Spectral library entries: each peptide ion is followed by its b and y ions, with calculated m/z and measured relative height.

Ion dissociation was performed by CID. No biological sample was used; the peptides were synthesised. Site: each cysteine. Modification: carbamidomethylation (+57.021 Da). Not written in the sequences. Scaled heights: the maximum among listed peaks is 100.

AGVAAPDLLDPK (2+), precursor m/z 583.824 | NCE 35
(228.134 6) = b3,
(244.166 6) = y2,
(299.171 10) = b4,
(350.697 1) = y6++,
(359.193 3) = y3,
(370.208 35) = b5,
(399.224 3) = y7++,
(434.742 1) = y8++,
(467.261 3) = b6,
(470.261 5) = y9++,
(472.277 2) = y4,
(519.795 8) = y10++,
(548.306 7) = y11++,
(695.372 2) = b8,
(700.388 2) = y6,
(797.440 100) = y7,
(808.456 4) = b9,
(868.477 29) = y8,
(923.483 11) = b10,
(939.515 22) = y9,
(1020.536 1) = b11,
(1038.583 1) = y10,
(1095.604 1) = y11

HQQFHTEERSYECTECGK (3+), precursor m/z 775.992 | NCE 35
(266.125 5) = b2,
(364.165 10) = y3,
(390.183 1) = b6++,
(394.183 1) = b3,
(442.168 1) = y7++,
(454.704 1) = b7++,
(493.208 2) = y4,
(519.225 4) = b8++,
(541.252 4) = b4,
(567.216 2) = y9++,
(594.255 4) = y5,
(597.276 4) = b9++,
(645.266 7) = y10++,
(678.311 6) = b5,
(709.787 32) = y11++,
(722.324 48) = b11++,
(754.286 100) = y6,
(779.358 2) = b6,
(786.845 2) = b12++,
(866.860 4) = b13++,
(883.328 2) = y7,
(893.362 16) = y14++,
(908.401 18) = b7,
(917.384 9) = b14++,
(966.896 30) = y15++,
(981.905 19) = b15++,
(1030.925 58) = y16++,
(1037.443 4) = b8,
(1061.921 5) = b16++,
(1094.955 17) = y17++,
(1133.424 4) = y9,
(1193.545 1) = b9,
(1289.525 3) = y10,
(1418.568 1) = y11

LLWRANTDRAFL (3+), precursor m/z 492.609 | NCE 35
(227.175 8) = b2,
(279.170 1) = y2,
(285.182 1) = b4++,
(311.171 1) = y5++,
(320.700 1) = b5++,
(350.207 1) = y3,
(361.695 1) = y6++,
(377.722 1) = b6++,
(413.255 1) = b3,
(428.245 1) = b7++,
(454.235 1) = y8++,
(485.759 1) = b8++,
(506.309 1) = y4,
(532.286 2) = y9++,
(563.809 1) = b9++,
(569.356 1) = b4,
(599.328 1) = b10++,
(621.336 1) = y5,
(625.325 100) = y10++,
(640.393 1) = b5,
(672.862 6) = b11++,
(681.867 6) = y11++,
(722.383 1) = y6,
(754.436 1) = b6,
(836.426 1) = y7,
(855.484 1) = b7,
(907.463 1) = y8,
(970.510 1) = b8,
(1126.612 1) = b9

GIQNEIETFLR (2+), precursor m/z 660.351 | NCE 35
(288.203 18) = y2,
(299.171 8) = b3,
(333.184 1) = y5++,
(389.727 1) = y6++,
(413.214 4) = b4,
(435.271 27) = y3,
(454.248 1) = y7++,
(511.269 1) = y8++,
(536.319 50) = y4,
(542.257 36) = b5,
(575.299 100) = y9++,
(631.841 4) = y10++,
(655.341 1) = b6,
(665.362 17) = y5,
(778.446 70) = y6,
(784.384 17) = b7,
(885.431 12) = b8,
(907.488 13) = y7,
(1021.531 40) = y8,
(1032.500 10) = b9,
(1145.584 11) = b10,
(1149.590 6) = y9

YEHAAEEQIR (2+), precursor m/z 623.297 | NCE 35
(175.119 1) = y1,
(286.627 1) = b5++,
(288.203 2) = y2,
(293.113 3) = b2,
(337.677 1) = y5++,
(351.148 1) = b6++,
(408.714 1) = y7++,
(415.669 1) = b7++,
(416.262 9) = y3,
(430.172 34) = b3,
(479.699 1) = b8++,
(501.209 24) = b4,
(536.241 1) = b9++,
(545.304 23) = y4,
(572.246 16) = b5,
(674.347 34) = y5,
(701.289 11) = b6,
(745.384 100) = y6,
(816.421 92) = y7,
(830.332 6) = b7,
(953.480 20) = y8,
(958.390 4) = b8,
(1071.474 6) = b9,
(1082.522 1) = y9

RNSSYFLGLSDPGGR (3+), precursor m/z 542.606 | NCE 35
(175.119 2) = y1,
(193.611 3) = y4++,
(223.111 1) = b4++,
(232.140 1) = y2,
(251.124 1) = y5++,
(289.162 2) = y3,
(294.640 2) = y6++,
(304.643 1) = b5++,
(351.182 9) = y7++,
(358.183 2) = b3,
(378.177 3) = b6++,
(379.693 7) = y8++,
(386.215 39) = y4,
(434.719 27) = b7++,
(436.235 8) = y9++,
(445.215 2) = b4,
(463.230 19) = b8++,
(501.242 41) = y5,
(509.769 5) = y10++,
(519.772 100) = b9++,
(563.288 55) = b10++,
(588.274 52) = y6,
(591.301 4) = y11++,
(608.279 6) = b5,
(620.801 68) = b11++,
(634.817 2) = y12++,
(669.328 7) = b12++,
(697.839 4) = b13++,
(701.358 10) = y7,
(726.349 2) = b14++,
(735.355 2) = y14++,
(755.347 15) = b6,
(758.379 22) = y8,
(868.431 12) = b7,
(871.463 1) = y9,
(925.453 12) = b8,
(1038.537 1) = b9,
(1125.569 1) = b10,
(1240.596 2) = b11

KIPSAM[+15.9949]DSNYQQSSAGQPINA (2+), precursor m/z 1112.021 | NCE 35
(317.182 1) = y3,
(339.239 1) = b3,
(414.235 50) = y4,
(426.271 1) = b4,
(497.308 1) = b5,
(542.293 3) = y5,
(562.258 1) = b10++,
(599.315 6) = y6,
(626.287 1) = b11++,
(644.344 2) = b6,
(670.352 6) = y7,
(690.317 1) = b12++,
(757.384 8) = y8,
(759.371 9) = b7,
(777.349 1) = b14++,
(841.378 1) = b16++,
(844.416 12) = y9,
(846.403 3) = b8,
(905.407 18) = b17++,
(953.934 3) = b18++,
(960.445 5) = b9,
(972.474 9) = y10,
(1010.476 30) = b19++,
(1067.497 35) = b20++,
(1100.533 6) = y11,
(1123.509 8) = b10,
(1251.567 17) = b11,
(1263.596 4) = y12,
(1377.639 2) = y13,
(1379.626 20) = b12,
(1464.671 4) = y14,
(1466.658 12) = b13,
(1553.690 10) = b14,
(1579.698 1) = y15,
(1624.727 25) = b15,
(1681.749 8) = b16,
(1726.734 1) = y16,
(1797.771 1) = y17,
(1809.807 100) = b17,
(1884.803 1) = y18,
(1981.856 11) = y19

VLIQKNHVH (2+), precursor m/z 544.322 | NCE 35
(156.077 21) = y1,
(213.160 23) = b2,
(253.627 1) = y4++,
(255.145 9) = y2,
(326.244 7) = b3,
(348.724 1) = b6++,
(381.704 4) = y6++,
(392.204 5) = y3,
(417.253 4) = b7++,
(438.246 100) = y7++,
(454.302 6) = b4,
(466.787 20) = b8++,
(494.788 22) = y8++,
(506.247 25) = y4,
(582.397 4) = b5,
(634.342 28) = y5,
(696.440 6) = b6,
(762.401 26) = y6,
(833.499 18) = b7,
(875.485 23) = y7,
(932.568 98) = b8

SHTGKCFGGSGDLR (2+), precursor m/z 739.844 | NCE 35
(225.098 16) = b2,
(288.203 83) = y2,
(326.146 13) = b3,
(331.167 1) = y7++,
(383.167 4) = b4,
(403.230 1) = y3,
(438.195 2) = b8++,
(460.251 2) = y4,
(510.222 2) = b10++,
(511.262 13) = b5,
(547.283 1) = y5,
(577.275 3) = y11++,
(596.246 3) = b12++,
(604.305 5) = y6,
(627.798 52) = y12++,
(652.788 3) = b13++,
(661.326 32) = y7,
(671.293 4) = b6,
(696.328 28) = y13++,
(808.395 18) = y8,
(818.361 15) = b7,
(875.383 3) = b8,
(932.404 1) = b9,
(968.425 43) = y9,
(1019.436 4) = b10,
(1076.458 3) = b11,
(1096.520 5) = y10,
(1153.542 32) = y11,
(1191.485 100) = b12,
(1254.590 35) = y12,
(1304.569 4) = b13

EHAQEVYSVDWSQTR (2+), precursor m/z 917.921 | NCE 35
(267.109 2) = b2,
(276.167 2) = y2,
(338.146 4) = b3,
(404.225 4) = y3,
(446.220 1) = y7++,
(466.204 5) = b4,
(472.709 1) = b8++,
(491.257 19) = y4,
(522.243 1) = b9++,
(571.267 1) = y9++,
(595.247 24) = b5,
(677.337 65) = y5,
(685.323 5) = y11++,
(694.315 43) = b6,
(716.312 1) = b12++,
(780.342 2) = b13++,
(784.871 3) = y13++,
(792.363 65) = y6,
(830.866 2) = b14++,
(853.400 65) = y14++,
(857.379 27) = b7,
(891.432 27) = y7,
(944.411 6) = b8,
(978.464 74) = y8,
(1043.479 12) = b9,
(1141.527 100) = y9,
(1158.506 17) = b10,
(1240.596 36) = y10,
(1344.585 9) = b11,
(1369.638 22) = y11,
(1431.618 2) = b12,
(1497.697 15) = y12,
(1559.676 5) = b13,
(1568.734 21) = y13,
(1660.724 5) = b14,
(1705.793 1) = y14